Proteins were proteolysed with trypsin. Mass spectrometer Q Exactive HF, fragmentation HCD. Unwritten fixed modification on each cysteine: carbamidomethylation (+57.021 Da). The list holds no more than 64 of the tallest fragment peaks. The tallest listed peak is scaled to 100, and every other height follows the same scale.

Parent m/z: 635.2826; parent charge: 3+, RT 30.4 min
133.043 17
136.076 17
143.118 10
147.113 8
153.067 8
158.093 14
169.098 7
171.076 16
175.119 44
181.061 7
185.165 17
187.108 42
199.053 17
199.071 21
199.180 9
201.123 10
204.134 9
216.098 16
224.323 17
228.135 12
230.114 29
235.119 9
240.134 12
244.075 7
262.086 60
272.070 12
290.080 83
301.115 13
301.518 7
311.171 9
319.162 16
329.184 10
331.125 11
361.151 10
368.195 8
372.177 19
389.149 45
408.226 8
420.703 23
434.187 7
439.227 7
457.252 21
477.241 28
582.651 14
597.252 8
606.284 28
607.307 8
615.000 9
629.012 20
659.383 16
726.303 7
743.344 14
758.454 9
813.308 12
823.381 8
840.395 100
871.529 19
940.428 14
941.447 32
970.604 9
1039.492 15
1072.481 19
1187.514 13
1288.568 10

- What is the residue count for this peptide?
  A total of 16 residues.

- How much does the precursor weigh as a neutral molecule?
  1902.826 Da, which is the difference m/z − 1.00728 multiplied by 3.

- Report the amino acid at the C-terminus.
  That is arginine (R).

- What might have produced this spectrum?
  CEVLNTDMTPHESNTR - 99%

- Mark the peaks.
  y7+: 840.395
b2+: 290.080
a2+: 262.086
b3+: 389.149
y1+: 175.119
y8+: 941.447
y5+: 606.284
y4+: 477.241
y7++: 420.703
y6++: 372.177
y9+: 1072.481
a1+: 133.043
int. NT: 216.098
y6+: 743.344
y1-NH3+: 158.093
y10+: 1187.514
b2-H2O+: 272.070
int. LN: 228.135
int. NTD: 331.125
int. LNT: 329.184
a3+: 361.151
y11+: 1288.568
int. PH: 235.119
int. LNT-H2O: 311.171

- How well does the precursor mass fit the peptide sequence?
  Theory gives m/z 635.2806; the error is then +3.1 ppm.

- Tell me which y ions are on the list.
  y1, y4, y5, y6, y7, y8, y9, y10 and y11.

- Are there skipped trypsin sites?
  No missed cleavages.

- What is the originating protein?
  Glutamine synthetase (OGH68_09730, A0ABY6I683), residues 78 to 93.